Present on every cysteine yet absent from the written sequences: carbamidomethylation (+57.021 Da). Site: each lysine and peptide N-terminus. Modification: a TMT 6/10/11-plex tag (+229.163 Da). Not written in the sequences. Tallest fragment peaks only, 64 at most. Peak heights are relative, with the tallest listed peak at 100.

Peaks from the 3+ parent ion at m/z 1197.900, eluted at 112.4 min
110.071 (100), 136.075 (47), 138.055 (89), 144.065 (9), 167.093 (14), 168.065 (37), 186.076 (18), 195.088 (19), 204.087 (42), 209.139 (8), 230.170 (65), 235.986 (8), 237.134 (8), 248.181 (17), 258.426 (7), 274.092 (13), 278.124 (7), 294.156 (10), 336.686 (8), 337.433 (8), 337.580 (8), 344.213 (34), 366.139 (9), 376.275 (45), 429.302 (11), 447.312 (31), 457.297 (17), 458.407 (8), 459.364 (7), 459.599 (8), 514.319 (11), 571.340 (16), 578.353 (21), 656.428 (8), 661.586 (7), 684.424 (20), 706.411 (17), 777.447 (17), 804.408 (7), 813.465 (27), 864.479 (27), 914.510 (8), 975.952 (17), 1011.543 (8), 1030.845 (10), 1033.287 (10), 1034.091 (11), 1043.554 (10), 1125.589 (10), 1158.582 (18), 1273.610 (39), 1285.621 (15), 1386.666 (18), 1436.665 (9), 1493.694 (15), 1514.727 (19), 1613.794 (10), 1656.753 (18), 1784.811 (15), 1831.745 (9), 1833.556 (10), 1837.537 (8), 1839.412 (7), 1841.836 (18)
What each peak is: H immonium 110.071, Y immonium 136.075, int GH-CO 167.093, int GH 195.088, int HV-CO 209.139, intact tag 230.170, int HV 237.134, int GHV 294.156, b1 344.213, y1 376.275, a2 429.302, y2 447.312, b2 457.297, b3 514.319, b4 571.340, y3 578.353, a5 656.428, b5 684.424, y4 706.411, y5 777.447, b6 813.465, y6 864.479, b7 914.510, y7 1011.543, b8 1043.554, y8 1125.589, b9 1158.582, b10 1273.610, y9 1285.621, y10 1386.666, b11 1436.665, b12 1493.694, y11 1514.727, y12 1613.794, b13 1656.753, b14 1784.811, b15 1841.836
Sequences that fit:
1. NLGGLETEDDYGYQGHVQTCNFSAQMAK (confidence 0.99)
Modifications: only the fixed ones
Share of listed intensity explained: 67%
Bonds covered: 27 of 27
Protein: Cathepsin F (Ctsf, Q9R013)
Protein positions: 325-352
Species: Mus musculus
Precursor neutral mass: 3590.678 Da
Order not fixed by the main ion series: none

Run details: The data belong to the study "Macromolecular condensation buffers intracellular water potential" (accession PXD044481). The biological material was derived from Mus musculus. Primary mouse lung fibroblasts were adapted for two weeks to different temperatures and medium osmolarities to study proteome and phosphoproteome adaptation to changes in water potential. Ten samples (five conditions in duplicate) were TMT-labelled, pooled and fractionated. The sample: material: primary lung fibroblasts; tmt channels: control, hypoosmotic, hyperosmotic, low temperature, high temperature (duplicates) mixed in one run. For digestion, trypsin was used. Spectra were recorded on Q Exactive using HCD fragmentation.